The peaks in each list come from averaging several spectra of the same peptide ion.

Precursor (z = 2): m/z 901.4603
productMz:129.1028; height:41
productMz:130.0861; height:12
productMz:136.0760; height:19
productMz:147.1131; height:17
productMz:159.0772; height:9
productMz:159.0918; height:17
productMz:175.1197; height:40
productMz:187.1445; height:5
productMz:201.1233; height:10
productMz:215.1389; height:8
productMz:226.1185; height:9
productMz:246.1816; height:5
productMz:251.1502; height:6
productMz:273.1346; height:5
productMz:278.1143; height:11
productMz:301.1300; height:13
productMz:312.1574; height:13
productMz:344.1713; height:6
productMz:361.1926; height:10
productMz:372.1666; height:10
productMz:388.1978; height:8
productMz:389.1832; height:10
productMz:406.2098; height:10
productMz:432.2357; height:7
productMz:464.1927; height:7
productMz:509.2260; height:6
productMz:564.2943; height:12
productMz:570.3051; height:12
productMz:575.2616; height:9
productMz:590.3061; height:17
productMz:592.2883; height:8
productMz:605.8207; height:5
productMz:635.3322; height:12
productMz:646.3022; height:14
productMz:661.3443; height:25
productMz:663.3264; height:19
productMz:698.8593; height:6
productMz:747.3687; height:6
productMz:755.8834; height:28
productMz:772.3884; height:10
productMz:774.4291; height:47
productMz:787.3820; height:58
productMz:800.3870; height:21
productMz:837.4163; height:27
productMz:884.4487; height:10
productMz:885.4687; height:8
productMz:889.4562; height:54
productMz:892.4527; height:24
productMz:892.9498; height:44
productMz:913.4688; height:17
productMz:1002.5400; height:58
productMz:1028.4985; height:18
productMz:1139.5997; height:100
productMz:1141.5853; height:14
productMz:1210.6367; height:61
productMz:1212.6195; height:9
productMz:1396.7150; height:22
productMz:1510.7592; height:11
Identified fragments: 175.1197 y1+ +R | 432.2357 y3+ +AW | 590.3061 y5+ +GT | 661.3443 y6+ +A | 774.4291 y7+ +I | 889.4562 y8+ +D | 1002.5400 y9+ +L | 1139.5997 y10+ +H | 570.3051 y10++ | 1210.6367 y11+ +A | 605.8207 y11++ | 1396.7150 y12+ +W | 698.8593 y12++ | 1510.7592 y13+ +N | 755.8834 y13++ | 837.4163 y14++ +Y | 406.2098 b3+ +KYN | 592.2883 b4+ +W | 663.3264 b5+ +A | 800.3870 b6+ +H | 913.4688 b7+ +L | 1028.4985 b8+ +D | 1141.5853 b9+ +I | 1212.6195 b10+ +A | 344.1713 y2-NH3+ | 747.3687 y13-NH3++ | 388.1978 b3-H2O+ | 389.1832 b3-NH3+ | 575.2616 b4-NH3+ | 646.3022 b5-NH3+ | 564.2943 a4+ | 635.3322 a5+ | 772.3884 a6+ | 885.4687 a7+ | 892.4527 p-H2O++ | 892.9498 p-NH3++ | 159.0772 int. GT | 251.1502 int. HL | 273.1346 int. NW-CO | 278.1143 int. YN | 301.1300 int. NW | 372.1666 int. NWA | 464.1927 int. YNW | 509.2260 int. NWAH | 136.0760 Imm-Y | 159.0918 Imm-W
Match: KYNWAHLDIAGTAWR
Assignment confidence: secure
Chemical formula: C84H120N24O21 | Source protein: Cytosol aminopeptidase (pepA, P68767) | Taxon: Escherichia coli | Stretches of unproven order: G11-T12, A13-W14

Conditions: Species of origin: Escherichia coli. Precursors were fragmented using HCD.